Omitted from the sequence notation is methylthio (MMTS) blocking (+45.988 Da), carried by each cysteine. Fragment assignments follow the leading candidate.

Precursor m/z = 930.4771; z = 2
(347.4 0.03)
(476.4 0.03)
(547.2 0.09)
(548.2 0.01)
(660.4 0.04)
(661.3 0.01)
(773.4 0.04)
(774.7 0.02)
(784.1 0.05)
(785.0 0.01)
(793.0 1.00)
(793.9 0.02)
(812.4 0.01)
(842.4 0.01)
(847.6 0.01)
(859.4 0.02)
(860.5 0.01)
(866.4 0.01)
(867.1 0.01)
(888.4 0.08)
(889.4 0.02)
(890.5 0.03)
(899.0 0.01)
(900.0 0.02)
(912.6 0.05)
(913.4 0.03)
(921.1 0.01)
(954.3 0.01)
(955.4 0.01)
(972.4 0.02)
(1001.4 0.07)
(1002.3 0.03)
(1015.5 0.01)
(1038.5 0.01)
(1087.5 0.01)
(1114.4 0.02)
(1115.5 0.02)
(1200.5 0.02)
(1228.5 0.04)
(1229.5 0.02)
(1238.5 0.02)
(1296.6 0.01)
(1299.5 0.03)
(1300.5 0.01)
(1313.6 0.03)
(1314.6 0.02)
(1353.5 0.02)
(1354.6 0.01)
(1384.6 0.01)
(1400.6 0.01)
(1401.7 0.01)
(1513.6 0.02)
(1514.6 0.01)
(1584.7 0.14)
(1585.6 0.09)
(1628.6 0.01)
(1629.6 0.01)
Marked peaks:
476.4 y4
547.2 y5 +A
660.4 y6 +L
773.4 y7 +L
888.4 y8 +D
1001.4 y9 +L
1228.5 y11 +NL
1299.5 y12 +A
1584.7 y15 +PST
793.0 y15^2
1313.6 b12
784.1 y15-18^2
548.2 y5+i
661.3 y6+i
889.4 y8+i
1002.3 y9+i
1229.5 y11+i
1300.5 y12+i
1314.6 b12+i
1585.6 y15+i
Potential peptides:
#1 FQPSTANLLDLLAEN(+0.98)GR (prob. 98%)
Modifications: deamidation on N15
Formula: C81H130N22O28
Error: -1.5 ppm
Backbone bonds with an ion: 9 of 16
Species: Bemisia tabaci
Measured neutral mass: 1858.940 Da

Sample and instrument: Taxonomy: Bemisia tabaci. Recorded for this sample: material: whole adult insects; medium: cotton seedlings. The peptides come from proteins digested with trypsin. Data were collected on LTQ Orbitrap Velos. Fragment m/z values are accurate only to about 0.5.